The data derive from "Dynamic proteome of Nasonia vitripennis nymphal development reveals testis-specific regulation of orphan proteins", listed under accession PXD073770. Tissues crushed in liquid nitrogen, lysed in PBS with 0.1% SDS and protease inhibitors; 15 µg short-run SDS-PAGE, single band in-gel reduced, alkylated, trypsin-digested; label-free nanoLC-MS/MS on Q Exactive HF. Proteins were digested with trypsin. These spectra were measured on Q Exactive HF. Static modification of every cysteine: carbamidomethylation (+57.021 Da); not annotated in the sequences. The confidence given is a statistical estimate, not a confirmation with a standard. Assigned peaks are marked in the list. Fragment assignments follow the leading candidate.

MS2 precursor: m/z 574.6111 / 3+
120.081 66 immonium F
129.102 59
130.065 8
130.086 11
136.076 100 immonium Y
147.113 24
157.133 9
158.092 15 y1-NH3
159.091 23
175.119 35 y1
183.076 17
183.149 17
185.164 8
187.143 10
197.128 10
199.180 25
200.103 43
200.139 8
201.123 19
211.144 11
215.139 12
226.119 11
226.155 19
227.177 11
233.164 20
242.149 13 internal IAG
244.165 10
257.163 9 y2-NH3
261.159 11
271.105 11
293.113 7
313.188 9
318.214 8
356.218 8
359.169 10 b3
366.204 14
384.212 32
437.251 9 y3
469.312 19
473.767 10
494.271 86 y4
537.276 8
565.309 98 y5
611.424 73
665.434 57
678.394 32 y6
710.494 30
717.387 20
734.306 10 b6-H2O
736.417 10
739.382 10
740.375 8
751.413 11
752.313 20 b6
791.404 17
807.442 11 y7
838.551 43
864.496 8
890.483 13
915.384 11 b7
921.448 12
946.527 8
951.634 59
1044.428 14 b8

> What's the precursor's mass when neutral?
The m/z less the proton mass (1.00728), all multiplied by 3, is 1720.811 Da.

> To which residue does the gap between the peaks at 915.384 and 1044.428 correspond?
The observed gap, 129.044, agrees with the residue mass of glutamate (E), 129.043.

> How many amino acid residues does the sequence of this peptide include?
A total of 14 residues.

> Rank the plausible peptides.
NPFYTEYEIAGYVR
P(correct): 99%